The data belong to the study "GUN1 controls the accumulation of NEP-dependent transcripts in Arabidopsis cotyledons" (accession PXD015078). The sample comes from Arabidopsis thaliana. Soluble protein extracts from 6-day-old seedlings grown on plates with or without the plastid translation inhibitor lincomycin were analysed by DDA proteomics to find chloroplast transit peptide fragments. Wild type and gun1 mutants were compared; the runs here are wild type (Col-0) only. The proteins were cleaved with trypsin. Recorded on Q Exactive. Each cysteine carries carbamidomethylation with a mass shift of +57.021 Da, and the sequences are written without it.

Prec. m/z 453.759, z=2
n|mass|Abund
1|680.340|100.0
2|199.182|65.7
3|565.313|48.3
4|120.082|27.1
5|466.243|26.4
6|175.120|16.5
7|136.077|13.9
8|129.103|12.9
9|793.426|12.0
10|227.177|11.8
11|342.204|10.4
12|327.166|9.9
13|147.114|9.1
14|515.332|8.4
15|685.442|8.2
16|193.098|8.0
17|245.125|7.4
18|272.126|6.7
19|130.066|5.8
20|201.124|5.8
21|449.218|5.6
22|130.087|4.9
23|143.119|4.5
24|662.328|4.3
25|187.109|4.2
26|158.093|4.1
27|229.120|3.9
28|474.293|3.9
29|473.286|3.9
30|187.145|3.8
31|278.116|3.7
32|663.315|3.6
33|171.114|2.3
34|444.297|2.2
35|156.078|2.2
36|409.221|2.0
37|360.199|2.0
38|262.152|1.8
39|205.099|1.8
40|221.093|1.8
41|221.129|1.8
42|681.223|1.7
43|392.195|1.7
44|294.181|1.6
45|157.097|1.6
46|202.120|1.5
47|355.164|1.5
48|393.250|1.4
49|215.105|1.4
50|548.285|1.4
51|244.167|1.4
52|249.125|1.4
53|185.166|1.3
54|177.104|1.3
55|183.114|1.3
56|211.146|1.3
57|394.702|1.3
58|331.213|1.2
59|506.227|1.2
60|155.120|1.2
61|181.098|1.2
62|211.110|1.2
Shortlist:
- LIDVGFSR | very high
PTMs: none
Monoisotopic mass: 905.4971 Da
Intensity explained: 76%
Protein: Glycylpeptide N-tetradecanoyltransferase 1 (NMT1, Q9LTR9)
Location: 242-249
Taxon: Arabidopsis thaliana
Annotated peaks: immonium F 120.08 | VG-CO internal 129.10 | VG internal 157.10 | y1-NH3+ 158.09 | y1+ 175.12 | GF-CO internal 177.10 | DV-CO internal 187.11 | a2+ 199.18 | ID-CO internal 201.12 | GF internal 205.10 | DV internal 215.11 | b2+ 227.18 | ID internal 229.12 | y2-NH3+ 245.13 | y2+ 262.15 | DVG internal 272.13 | b3+ 342.20 | y3-NH3+ 392.20 | y3+ 409.22 | y4-NH3+ 449.22 | y4+ 466.24 | y5-NH3+ 548.29 | y5+ 565.31 | y6-H2O+ 662.33 | y6-NH3+ 663.32 | y6+ 680.34 | y7+ 793.43